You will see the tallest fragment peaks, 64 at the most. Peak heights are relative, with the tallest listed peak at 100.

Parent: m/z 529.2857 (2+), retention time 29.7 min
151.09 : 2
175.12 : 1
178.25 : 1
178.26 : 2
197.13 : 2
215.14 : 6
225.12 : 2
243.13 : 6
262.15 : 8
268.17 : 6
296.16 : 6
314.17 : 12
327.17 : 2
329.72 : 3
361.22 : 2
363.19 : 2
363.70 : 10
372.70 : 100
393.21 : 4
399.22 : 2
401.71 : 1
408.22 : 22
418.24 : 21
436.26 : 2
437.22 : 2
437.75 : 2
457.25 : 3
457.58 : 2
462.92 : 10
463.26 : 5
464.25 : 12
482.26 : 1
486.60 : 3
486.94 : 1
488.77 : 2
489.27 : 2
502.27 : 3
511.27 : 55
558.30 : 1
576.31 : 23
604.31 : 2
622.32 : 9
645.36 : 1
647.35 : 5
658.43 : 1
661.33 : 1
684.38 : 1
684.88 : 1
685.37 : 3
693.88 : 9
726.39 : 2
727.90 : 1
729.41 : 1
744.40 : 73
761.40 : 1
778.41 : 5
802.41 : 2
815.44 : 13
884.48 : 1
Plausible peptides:
1. ELAPAGTGVSR (99%)
Bond coverage: 8 of 10 | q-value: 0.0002 | Order taken from the database: E1-L2, G6-T7
Ion assignments:
  372.70 y8^2
  744.40 y8
  576.31 y6
  408.22 y9^2
  418.24 y4
  815.44 y9
  314.17 b3
  464.25 b5-H2O
  363.70 y8-H2O^2
  622.32 b7-H2O
  262.15 y2
  296.16 b3-H2O
  215.14 a2
  243.13 b2
  647.35 y7
  778.41 b9-H2O
  393.21 b4-H2O
  327.17 int(PAGT)
  225.12 b2-H2O
  726.39 y8-H2O
  361.22 y3
  399.22 y9-H2O^2
  558.30 y6-H2O
  175.12 y1
  482.26 b5

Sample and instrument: The material is from Homo sapiens. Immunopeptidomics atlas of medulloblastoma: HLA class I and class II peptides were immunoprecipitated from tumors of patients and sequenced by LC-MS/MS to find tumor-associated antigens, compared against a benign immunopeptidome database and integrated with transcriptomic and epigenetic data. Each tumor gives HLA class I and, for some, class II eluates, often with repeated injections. Sample details: material: brain tumor tissue; clinical group: medulloblastoma; extract: HLA class I immunoprecipitation (W6/32). No protease digestion was performed before the peptides were measured. Fragmentation was carried out by CID, with Orbitrap Fusion Lumos as the instrument.